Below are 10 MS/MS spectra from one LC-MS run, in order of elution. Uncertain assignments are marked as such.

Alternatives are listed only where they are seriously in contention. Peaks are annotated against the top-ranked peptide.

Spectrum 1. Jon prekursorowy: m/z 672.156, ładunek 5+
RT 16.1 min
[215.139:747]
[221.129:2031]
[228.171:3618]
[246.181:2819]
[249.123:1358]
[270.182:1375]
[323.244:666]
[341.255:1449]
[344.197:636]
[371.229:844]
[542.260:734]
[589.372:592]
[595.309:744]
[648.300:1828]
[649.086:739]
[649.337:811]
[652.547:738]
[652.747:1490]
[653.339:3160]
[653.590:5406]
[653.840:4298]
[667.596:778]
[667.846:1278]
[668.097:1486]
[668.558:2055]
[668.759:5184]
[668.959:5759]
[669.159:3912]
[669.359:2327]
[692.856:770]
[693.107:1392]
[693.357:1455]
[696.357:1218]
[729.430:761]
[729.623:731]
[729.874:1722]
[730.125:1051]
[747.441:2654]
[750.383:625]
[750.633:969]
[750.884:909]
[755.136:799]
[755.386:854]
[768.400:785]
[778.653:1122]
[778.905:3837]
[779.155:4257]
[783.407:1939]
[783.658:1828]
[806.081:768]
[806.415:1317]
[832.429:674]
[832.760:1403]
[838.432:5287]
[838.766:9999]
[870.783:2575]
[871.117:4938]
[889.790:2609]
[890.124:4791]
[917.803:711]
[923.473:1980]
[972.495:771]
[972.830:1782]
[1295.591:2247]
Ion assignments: {"246.181": "y2", "595.309": "y5", "696.357": "y6", "542.260": "y9^2", "1295.591": "y11", "648.300": "y11^2", "806.081": "y21^3", "838.432": "y22^3", "870.783": "y23^3", "889.790": "y24^3", "923.473": "y25^3", "972.495": "y26^3", "228.171": "b2", "341.255": "b3", "589.372": "b5", "747.441": "b7", "323.244": "b3-18", "729.430": "b7-18", "668.558": "precursor-18^5", "668.759": "precursor-17^5", "668.959": "precursor-17^5+i", "669.159": "precursor-17^5+2i", "669.359": "precursor-17^5+3i", "806.415": "y21^3+i", "838.766": "y22^3+i", "871.117": "y23^3+i", "890.124": "y24^3+i", "972.830": "y26^3+i"}
Putative IDs:
* VKLTFTGPPNTVRPQPTVKPDYSHTGYEVK - high
Formula: C153H238N40O45 | Organism: Chlamydomonas reinhardtii | Precursor neutral mass: 3355.744 Da

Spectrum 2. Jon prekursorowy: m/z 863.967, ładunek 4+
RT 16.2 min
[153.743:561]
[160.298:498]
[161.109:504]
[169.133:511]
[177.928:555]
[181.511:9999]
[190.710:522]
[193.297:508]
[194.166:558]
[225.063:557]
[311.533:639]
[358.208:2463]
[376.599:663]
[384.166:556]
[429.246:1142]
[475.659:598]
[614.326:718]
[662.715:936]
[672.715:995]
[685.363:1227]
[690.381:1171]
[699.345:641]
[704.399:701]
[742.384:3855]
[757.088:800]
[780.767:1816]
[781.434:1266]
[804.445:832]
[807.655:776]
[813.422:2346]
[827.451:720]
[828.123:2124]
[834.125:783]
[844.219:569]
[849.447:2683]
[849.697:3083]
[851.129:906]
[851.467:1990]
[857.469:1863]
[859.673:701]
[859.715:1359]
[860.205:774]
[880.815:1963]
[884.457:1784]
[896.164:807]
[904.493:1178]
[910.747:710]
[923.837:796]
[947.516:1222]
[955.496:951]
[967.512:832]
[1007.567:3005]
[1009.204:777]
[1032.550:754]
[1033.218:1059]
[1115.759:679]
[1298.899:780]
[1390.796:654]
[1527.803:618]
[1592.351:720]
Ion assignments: {"358.208": "y3", "429.246": "y4", "614.326": "y6", "685.363": "y7", "742.384": "y8", "813.422": "y9", "884.457": "y10", "955.496": "y11", "1007.567": "b20^2", "704.399": "b21^3", "757.088": "b23^3", "780.767": "b24^3", "804.445": "b25^3", "880.815": "b28^3", "904.493": "b29^3", "1032.550": "b34^3", "859.715": "precursor-17^4"}
Putative IDs:
* EAMLKRPAGNKPLPVSAGPVPSAAASAAAGAANAPNK - high
Formula: C149H250N46O46S | Organism: Chlamydomonas reinhardtii | Precursor neutral mass: 3451.839 Da

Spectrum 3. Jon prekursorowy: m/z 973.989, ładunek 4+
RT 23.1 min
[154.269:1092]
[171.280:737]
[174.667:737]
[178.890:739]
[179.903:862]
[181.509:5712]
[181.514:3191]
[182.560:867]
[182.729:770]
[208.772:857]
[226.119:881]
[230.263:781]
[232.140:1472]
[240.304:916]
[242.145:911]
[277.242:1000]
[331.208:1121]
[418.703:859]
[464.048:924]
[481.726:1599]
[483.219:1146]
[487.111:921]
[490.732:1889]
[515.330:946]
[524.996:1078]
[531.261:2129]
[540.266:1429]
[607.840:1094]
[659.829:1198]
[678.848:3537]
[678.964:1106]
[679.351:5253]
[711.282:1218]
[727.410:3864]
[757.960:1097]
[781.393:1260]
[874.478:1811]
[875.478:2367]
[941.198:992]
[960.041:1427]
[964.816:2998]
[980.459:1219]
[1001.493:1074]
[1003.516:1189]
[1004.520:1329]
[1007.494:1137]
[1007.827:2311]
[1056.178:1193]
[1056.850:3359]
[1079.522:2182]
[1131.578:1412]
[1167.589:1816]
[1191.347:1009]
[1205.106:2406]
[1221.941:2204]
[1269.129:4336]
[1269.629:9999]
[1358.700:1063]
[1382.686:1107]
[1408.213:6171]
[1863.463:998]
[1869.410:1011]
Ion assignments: {"232.140": "y2", "331.208": "y3", "515.330": "y5", "727.410": "y7", "874.478": "y8", "1003.516": "y9", "1131.578": "y10", "678.848": "y12^2", "418.703": "b8^2", "980.459": "b10", "490.732": "b10^2", "1079.522": "b11", "540.266": "b11^2", "659.829": "b14^2", "1269.129": "b26^2", "1056.178": "b31^3", "481.726": "b10-18^2", "531.261": "b11-18^2", "483.219": "int QEPQ", "679.351": "y12^2+i", "1004.520": "y9+i", "1269.629": "b26^2+i"}
Putative IDs:
* SRGPHETAGSVPAAELGGAVHLNAQEPQQEFPDLAVGR - high
Formula: C167H262N52O56 | Organism: Chlamydomonas reinhardtii | Precursor neutral mass: 3891.927 Da

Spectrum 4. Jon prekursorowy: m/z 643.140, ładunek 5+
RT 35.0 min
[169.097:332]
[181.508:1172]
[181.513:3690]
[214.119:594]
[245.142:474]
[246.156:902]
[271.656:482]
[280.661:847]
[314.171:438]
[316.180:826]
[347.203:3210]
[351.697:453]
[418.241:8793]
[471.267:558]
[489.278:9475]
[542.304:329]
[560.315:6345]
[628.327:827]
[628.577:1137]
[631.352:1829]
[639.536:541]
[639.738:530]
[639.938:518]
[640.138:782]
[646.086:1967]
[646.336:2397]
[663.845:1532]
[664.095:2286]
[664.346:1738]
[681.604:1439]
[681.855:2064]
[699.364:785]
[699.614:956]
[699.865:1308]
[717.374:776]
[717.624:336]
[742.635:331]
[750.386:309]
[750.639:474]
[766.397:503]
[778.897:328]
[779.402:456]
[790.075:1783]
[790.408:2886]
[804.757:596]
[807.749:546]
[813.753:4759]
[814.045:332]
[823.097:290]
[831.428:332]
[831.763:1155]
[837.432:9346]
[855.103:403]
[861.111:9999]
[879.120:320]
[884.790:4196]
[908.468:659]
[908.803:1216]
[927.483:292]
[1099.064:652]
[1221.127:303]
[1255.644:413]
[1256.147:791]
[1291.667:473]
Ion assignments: {"489.278": "y4", "245.142": "y4^2", "560.315": "y5", "280.661": "y5^2", "631.352": "y6", "316.180": "y6^2", "351.697": "y7^2", "1255.644": "b30^2", "471.267": "y4-18", "542.304": "y5-18", "271.656": "y5-18^2", "639.536": "precursor-18^5", "639.738": "precursor-17^5", "214.119": "int GVG", "639.938": "precursor-17^5+i", "640.138": "precursor-17^5+2i", "1256.147": "b30^2+i"}
Putative IDs:
* GLAPGLLGPGGPGPM[+15.9949]GGKGVGPGGELQGGAAAAKADR - low
Precursor neutral mass: 3210.664 Da

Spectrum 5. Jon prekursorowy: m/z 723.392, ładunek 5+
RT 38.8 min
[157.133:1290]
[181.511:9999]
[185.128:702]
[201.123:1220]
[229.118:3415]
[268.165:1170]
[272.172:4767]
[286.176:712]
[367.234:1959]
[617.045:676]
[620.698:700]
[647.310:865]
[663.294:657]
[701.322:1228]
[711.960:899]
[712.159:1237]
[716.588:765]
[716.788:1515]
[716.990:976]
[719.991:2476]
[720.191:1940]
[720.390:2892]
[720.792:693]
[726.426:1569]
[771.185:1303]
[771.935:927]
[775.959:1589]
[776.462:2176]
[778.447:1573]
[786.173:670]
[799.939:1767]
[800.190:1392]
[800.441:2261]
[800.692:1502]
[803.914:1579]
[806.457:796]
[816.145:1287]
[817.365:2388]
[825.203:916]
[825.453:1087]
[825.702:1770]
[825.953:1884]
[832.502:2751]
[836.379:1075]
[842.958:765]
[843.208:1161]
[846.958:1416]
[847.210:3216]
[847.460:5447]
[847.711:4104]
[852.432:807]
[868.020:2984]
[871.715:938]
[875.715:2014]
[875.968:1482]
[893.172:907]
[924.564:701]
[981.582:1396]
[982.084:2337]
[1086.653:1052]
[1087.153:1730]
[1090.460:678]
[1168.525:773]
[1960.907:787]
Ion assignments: {"726.426": "y13^2", "775.959": "y14^2", "832.502": "y15^2", "868.020": "y16^2", "924.564": "y17^2", "981.582": "y18^2", "1086.653": "y20^2", "229.118": "b2", "1168.525": "b12", "201.123": "a2", "719.991": "precursor-17^5", "720.191": "precursor-17^5+i", "720.390": "precursor-17^5+2i", "776.462": "y14^2+i", "982.084": "y18^2+i", "1087.153": "y20^2+i"}
Putative IDs:
* LDSTDGNAGHSLLC[+57.0215]PINLAIVSGDKSRLAHLVLR - high
Formula: C155H262N48O49S | Organism: Chlamydomonas reinhardtii | Precursor neutral mass: 3611.924 Da

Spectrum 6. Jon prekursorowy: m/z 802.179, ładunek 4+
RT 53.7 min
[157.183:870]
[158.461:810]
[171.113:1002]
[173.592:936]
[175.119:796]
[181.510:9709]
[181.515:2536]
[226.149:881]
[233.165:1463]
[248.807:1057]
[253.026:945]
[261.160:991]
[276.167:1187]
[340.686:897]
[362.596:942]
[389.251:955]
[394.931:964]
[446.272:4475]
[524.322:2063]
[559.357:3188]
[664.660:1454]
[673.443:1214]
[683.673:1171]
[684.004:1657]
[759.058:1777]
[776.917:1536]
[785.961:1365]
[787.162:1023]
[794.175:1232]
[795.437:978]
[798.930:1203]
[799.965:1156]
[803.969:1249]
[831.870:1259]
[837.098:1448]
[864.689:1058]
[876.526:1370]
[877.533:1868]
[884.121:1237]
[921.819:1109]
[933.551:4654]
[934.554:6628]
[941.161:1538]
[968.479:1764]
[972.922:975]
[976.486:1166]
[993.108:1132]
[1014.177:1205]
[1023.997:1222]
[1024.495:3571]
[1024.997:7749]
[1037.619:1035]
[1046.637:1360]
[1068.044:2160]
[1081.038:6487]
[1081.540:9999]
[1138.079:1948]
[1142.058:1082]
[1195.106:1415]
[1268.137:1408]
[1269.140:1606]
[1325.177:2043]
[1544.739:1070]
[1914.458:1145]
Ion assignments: {"175.119": "y1", "276.167": "y2", "389.251": "y3", "446.272": "y4", "559.357": "y5", "876.526": "y8", "933.551": "y9", "1046.637": "y10", "1024.997": "y20^2", "1023.997": "b19^2"}
Putative IDs:
* LHTLRPLRLGEEGDDDDGGLLGGFLLGLTR - high
Formula: C140H229N41O45 | Organism: Chlamydomonas reinhardtii | Precursor neutral mass: 3204.687 Da

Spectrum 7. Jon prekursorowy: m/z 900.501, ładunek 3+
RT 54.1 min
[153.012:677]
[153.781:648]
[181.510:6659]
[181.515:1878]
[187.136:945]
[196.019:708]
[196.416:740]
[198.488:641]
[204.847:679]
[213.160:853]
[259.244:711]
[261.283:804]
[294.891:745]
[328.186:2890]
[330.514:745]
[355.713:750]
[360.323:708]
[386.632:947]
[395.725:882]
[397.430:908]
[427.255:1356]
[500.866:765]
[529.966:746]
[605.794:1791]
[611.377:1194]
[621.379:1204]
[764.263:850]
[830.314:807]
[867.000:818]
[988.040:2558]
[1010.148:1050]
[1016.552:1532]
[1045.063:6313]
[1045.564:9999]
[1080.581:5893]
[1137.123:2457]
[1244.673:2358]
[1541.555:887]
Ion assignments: {"621.379": "y12^2", "988.040": "y19^2", "1016.552": "y20^2", "1045.063": "y21^2", "1080.581": "y22^2", "1137.123": "y23^2", "213.160": "b2", "328.186": "b3", "427.255": "b4", "611.377": "b6", "1045.564": "y21^2+i"}
Putative IDs:
* VLDVLAGGPTSLGYDAGRPAAAIIVFR - high
Formula: C123H199N33O35 | Organism: Chlamydomonas reinhardtii | Precursor neutral mass: 2698.481 Da

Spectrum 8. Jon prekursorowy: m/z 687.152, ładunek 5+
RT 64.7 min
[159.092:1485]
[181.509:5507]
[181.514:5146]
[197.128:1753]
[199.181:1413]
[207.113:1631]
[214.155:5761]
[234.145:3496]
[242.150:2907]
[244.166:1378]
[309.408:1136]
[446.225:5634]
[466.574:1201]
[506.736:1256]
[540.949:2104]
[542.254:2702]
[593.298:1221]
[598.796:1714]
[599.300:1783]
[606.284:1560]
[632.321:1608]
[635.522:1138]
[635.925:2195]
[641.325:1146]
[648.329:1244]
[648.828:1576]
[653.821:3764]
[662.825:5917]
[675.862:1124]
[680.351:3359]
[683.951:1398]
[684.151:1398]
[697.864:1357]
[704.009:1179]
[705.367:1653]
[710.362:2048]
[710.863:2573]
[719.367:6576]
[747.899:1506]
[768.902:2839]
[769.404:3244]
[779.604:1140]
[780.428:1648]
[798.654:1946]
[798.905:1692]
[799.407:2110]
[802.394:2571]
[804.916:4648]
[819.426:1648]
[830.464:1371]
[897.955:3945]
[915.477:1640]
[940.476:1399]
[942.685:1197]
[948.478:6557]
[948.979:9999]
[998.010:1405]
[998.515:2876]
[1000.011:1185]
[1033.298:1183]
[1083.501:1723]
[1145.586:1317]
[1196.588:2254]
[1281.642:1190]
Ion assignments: {"234.145": "y2", "446.225": "y4", "802.394": "y7", "915.477": "y8", "1281.642": "y11", "641.325": "y11^2", "697.864": "y12^2", "804.916": "y14^2", "897.955": "y15^2", "948.478": "y16^2", "998.010": "y17^2", "242.150": "b2", "1196.588": "b11", "598.796": "b11^2", "662.825": "b13^2", "719.367": "b14^2", "768.902": "b15^2", "819.426": "b16^2", "998.515": "y9-18", "632.321": "y11-18^2", "653.821": "b13-18^2", "710.362": "b14-18^2", "214.155": "a2", "159.092": "Imm-W", "599.300": "b11^2+i", "710.863": "b14-18^2+i", "769.404": "b15^2+i", "948.979": "y16^2+i"}
Putative IDs:
* QLPGPGQHFSFGALVTWDVIHQTLDQLPDSK - high
Formula: C157H235N41O46 | Organism: Chlamydomonas reinhardtii | Precursor neutral mass: 3430.724 Da

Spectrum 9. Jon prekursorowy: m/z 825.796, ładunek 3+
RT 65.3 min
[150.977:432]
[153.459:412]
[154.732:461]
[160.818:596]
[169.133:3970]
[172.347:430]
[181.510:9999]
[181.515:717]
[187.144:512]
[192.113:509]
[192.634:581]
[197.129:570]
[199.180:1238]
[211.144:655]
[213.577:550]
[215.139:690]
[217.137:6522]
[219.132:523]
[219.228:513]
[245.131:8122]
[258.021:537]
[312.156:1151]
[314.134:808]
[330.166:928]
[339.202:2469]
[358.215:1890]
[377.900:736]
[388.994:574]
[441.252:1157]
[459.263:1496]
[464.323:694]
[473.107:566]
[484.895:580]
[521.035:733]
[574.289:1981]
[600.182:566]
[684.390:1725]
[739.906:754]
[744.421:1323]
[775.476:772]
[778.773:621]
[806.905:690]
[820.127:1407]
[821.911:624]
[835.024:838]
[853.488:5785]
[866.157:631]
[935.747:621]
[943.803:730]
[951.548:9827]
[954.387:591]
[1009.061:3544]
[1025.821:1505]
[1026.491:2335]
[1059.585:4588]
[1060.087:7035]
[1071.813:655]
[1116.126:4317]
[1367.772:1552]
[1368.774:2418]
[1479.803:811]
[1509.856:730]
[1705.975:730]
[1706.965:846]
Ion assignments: {"187.144": "y3^2", "775.476": "y7", "1367.772": "y12", "684.390": "y12^2", "1705.975": "y15", "853.488": "y15^2", "951.548": "y17^2", "1009.061": "y18^2", "1059.585": "y19^2", "1116.126": "y20^2", "744.421": "y20^3", "245.131": "b2", "358.215": "b3", "459.263": "b4", "574.289": "b5", "739.906": "y13-17^2", "441.252": "b4-18", "217.137": "a2", "820.127": "precursor-17^3", "169.133": "int PV-28", "197.129": "int PV", "211.144": "int PL", "215.139": "int LT", "312.156": "int DPV", "314.134": "int TDP", "330.166": "int LTD", "339.202": "int PLQ", "1060.087": "y19^2+i", "1368.774": "y12+i", "1706.965": "y15+i"}
Putative IDs:
* LMLTDPVPLQPGKFYMLSALIK - high
Formula: C117H191N25O29S2 | Organism: Chlamydomonas reinhardtii | Precursor neutral mass: 2474.366 Da

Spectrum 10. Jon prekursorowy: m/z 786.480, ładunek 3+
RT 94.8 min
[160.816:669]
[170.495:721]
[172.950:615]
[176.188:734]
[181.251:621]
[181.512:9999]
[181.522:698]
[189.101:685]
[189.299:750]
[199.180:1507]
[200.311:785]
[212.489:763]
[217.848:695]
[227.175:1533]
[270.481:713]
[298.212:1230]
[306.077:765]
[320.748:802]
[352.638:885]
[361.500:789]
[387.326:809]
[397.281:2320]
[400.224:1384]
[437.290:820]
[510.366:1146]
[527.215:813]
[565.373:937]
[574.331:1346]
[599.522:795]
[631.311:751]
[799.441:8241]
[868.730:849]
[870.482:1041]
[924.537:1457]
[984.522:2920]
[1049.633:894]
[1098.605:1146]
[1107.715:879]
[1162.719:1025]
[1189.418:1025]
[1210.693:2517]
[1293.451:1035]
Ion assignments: {"574.331": "y6", "799.441": "y8", "400.224": "y8^2", "870.482": "y9", "984.522": "y10", "1210.693": "y12", "924.537": "y18^2", "227.175": "b2", "298.212": "b3", "397.281": "b4", "510.366": "b5", "199.180": "a2"}
Putative IDs:
* ILAVLPVLQSLLLNAPQGLAASR - high
Formula: C108H189N29O29 | Organism: Chlamydomonas reinhardtii | Precursor neutral mass: 2356.418 Da

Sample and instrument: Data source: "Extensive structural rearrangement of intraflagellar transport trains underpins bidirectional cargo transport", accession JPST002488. Sample from Chlamydomonas reinhardtii. Experimental condition: strain: CC-4422 (dhc1b-3, mt+); genotype: dhc1b-3 temperature-sensitive dynein-2 heavy chain mutant; material: cilia; treatment: 34 °C for 10 hours, in situ DSSO cross-linking; medium: Tris-acetate-phosphate (TAP); extract: DSSO cross-linked peptides, size exclusion chromatography fraction; fraction: SEC A4. Digested with trypsin. Data acquired on Orbitrap Eclipse.